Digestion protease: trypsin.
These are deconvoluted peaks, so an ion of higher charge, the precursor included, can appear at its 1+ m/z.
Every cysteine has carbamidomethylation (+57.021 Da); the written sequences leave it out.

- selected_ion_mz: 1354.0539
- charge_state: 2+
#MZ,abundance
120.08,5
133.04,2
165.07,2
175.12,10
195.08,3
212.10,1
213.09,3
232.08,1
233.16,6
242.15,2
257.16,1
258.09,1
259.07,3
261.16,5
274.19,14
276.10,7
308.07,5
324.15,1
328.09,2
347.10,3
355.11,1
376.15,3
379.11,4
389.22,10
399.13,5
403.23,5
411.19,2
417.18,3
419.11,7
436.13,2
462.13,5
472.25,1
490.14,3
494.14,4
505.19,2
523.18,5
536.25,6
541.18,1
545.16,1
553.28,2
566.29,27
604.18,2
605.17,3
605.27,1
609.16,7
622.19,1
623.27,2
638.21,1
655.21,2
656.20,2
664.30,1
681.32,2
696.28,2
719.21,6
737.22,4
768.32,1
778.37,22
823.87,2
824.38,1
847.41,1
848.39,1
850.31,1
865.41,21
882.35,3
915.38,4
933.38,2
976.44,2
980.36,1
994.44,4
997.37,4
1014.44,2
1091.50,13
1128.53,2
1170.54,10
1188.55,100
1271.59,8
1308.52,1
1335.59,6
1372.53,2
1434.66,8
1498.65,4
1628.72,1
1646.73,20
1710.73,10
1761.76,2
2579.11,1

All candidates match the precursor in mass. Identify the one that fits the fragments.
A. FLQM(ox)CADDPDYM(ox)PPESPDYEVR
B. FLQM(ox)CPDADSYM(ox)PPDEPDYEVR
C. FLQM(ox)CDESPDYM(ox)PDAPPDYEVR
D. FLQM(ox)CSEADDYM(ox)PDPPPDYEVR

A

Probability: 99%
Annotated peaks: 120.08: imm F, 133.04: imm C(cam), 175.12: y1, 213.09: int DP, 232.08: int CA, 233.16: a2, 242.15: int LQ, 257.16: y2-NH3, 261.16: b2, 274.19: y2, 276.10: int QM(ox), 308.07: int M(ox)C, 324.15: int PPE, 347.10: int CAD, 376.15: int PDY, 379.11: int M(ox)CA, 389.22: b3, 403.23: y3, 411.19: int PPES, 436.13: int QM(ox)C, 462.13: int CADD, 472.25: b4-CH4SO, 494.14: int M(ox)CAD, 523.18: int PDYM(ox), 536.25: b4, 566.29: y4, 664.30: y5-NH3, 681.32: y5, 696.28: b5, 778.37: y6, 865.41: y7, 882.35: b7, 933.38: b8-CH4SO, 976.44: y8-H2O, 994.44: y8, 997.37: b8, 1091.50: y9, 1170.54: y10-H2O, 1188.55: y10, 1271.59: y11-CH4SO, 1308.52: b11-CH4SO, 1335.59: y11, 1372.53: b11, 1434.66: y12-CH4SO, 1498.65: y12, 1646.73: y14-CH4SO, 1710.73: y14, 1761.76: y15-CH4SO